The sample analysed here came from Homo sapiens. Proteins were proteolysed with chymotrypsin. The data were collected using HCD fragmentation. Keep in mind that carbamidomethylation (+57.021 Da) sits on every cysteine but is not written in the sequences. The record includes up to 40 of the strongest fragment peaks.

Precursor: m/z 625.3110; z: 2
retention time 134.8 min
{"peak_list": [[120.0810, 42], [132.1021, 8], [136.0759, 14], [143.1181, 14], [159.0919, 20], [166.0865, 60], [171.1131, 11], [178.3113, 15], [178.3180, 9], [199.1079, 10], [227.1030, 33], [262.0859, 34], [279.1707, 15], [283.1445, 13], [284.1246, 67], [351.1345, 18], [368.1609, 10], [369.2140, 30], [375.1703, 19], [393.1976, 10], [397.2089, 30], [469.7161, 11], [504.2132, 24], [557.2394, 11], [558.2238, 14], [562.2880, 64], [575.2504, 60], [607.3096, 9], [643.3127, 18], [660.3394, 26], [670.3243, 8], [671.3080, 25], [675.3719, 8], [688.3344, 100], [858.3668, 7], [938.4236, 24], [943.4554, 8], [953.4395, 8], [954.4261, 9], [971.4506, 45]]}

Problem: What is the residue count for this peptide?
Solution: It contains 11 residues.

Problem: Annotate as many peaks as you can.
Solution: 166.0865 y1; 279.1707 y2; 562.2880 y5; 675.3719 y6; 262.0859 b2; 375.1703 b3; 504.2132 b4; 575.2504 b5; 688.3344 b6; 971.4506 b9; 557.2394 b5-H2O; 558.2238 b5-NH3; 670.3243 b6-H2O; 671.3080 b6-NH3; 953.4395 b9-H2O; 954.4261 b9-NH3; 660.3394 a6; 943.4554 a9; 143.1181 internal-GL-CO; 171.1131 internal-GL; 199.1079 internal-PE-CO; 227.1030 internal-PE; 284.1246 internal-PEG; 397.2089 internal-LPEG; 120.0810 imm. F

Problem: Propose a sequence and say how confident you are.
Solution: NM(+15.99)LEALPEGLF
Posterior probability: 99%

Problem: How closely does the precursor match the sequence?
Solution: The computed m/z is 625.3103; the error is therefore +1.1 ppm.